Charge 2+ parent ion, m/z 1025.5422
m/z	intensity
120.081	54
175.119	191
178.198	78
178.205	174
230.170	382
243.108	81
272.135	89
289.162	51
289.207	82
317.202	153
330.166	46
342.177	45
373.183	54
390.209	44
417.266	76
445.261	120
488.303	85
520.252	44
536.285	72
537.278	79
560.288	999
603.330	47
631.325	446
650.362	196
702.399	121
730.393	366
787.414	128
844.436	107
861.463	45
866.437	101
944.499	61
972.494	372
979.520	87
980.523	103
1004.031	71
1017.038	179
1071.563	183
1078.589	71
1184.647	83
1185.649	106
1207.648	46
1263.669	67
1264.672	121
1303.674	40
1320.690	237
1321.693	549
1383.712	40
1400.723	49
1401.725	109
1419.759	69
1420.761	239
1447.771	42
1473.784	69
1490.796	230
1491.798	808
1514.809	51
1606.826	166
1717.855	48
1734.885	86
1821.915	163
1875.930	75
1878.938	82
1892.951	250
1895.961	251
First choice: [+229.1629]-SQDAVGGQVLSELFTNR
Estimated confidence: near certain, 99%
Modifications: a TMT 6/10/11-plex tag on the N-terminus
Calculated monoisotopic mass: 2049.0694 Da
Precursor mass error: +0.2 ppm
Cleavages seen: 15 of 16
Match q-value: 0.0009
Source protein: Carboxylesterase 1D (Ces1d, Q8VCT4)
Organism: Mus musculus
Termini: one end was not made by the enzyme
Marked peaks:
120.081: F immonium
175.119: y_1
230.170: cleaved tag
243.108: int GGQ
272.135: y_2-NH3
289.162: y_2
289.207: a_1
317.202: b_1
330.166: int LSE
342.177: int VGGQ
373.183: y_3-NH3
390.209: y_3
417.266: a_2
445.261: b_2
520.252: y_4-NH3
537.278: y_4
560.288: b_3
603.330: a_4
631.325: b_4
650.362: y_5
702.399: a_5
730.393: b_5
787.414: b_6
844.436: b_7
866.437: y_7
944.499: a_8
972.494: b_8
979.520: y_8
980.523: y_8 isotope
1017.038: precursor-NH3++
1071.563: b_9
1078.589: y_9
1184.647: b_10
1185.649: b_10 isotope
1263.669: y_11
1303.674: y_12-NH3
1320.690: y_12
1400.723: b_12
1419.759: y_13
1490.796: y_14

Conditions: The origin of the sample is Mus musculus. Enzyme used for proteolysis: trypsin. Fragment spectra were generated by HCD and measured on Orbitrap Fusion Lumos.